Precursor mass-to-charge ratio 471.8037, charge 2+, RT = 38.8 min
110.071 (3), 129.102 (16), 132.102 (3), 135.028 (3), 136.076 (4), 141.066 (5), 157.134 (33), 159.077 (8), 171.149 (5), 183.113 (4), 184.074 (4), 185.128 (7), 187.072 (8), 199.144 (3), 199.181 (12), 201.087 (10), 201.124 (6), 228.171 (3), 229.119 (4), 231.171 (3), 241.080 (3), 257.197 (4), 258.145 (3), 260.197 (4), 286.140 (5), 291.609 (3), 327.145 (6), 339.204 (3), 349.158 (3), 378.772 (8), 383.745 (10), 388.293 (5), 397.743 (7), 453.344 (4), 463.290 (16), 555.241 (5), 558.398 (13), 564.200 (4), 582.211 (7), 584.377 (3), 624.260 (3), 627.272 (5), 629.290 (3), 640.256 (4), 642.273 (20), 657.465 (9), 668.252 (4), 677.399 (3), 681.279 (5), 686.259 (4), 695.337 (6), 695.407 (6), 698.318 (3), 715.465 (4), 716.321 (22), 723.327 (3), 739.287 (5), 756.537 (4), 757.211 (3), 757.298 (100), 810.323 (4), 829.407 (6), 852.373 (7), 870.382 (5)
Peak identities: y1+ +L = 132.102, y2+ +K = 260.197, y3+ +K = 388.293, y5+ +AV = 558.398, y6+ +V = 657.465, y7+ +V = 756.537, y7++ = 378.772, b2+ +GE = 187.072, b3+ +V = 286.140, b8-NH3++ = 397.743, a2+ = 159.077, a3+ = 258.145, precursor-NH3++ = 463.290
Proposed sequence: GEVVAVKKL (very high)
Elemental formula: C43H79N11O12; Calculated mass: 941.5910 Da; Precursor error: +2.0 ppm; Share of listed intensity explained: 19%; Cleavages seen: 6 of 8; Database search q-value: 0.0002; Protein's organism: Homo sapiens; Measured neutral mass: 941.593 Da; Order not shown by the fragments: G1-E2, A5-V6

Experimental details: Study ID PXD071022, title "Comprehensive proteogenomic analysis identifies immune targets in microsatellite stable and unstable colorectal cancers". Source organism: Homo sapiens. Sample details: material: primary tumor tissue (colon); clinical group: colorectal signet ring cell carcinoma; extract: HLA class I peptides (W6/32 immunoprecipitation). Digestion: none; peptides measured without protease treatment. These spectra were measured on Orbitrap Ascend.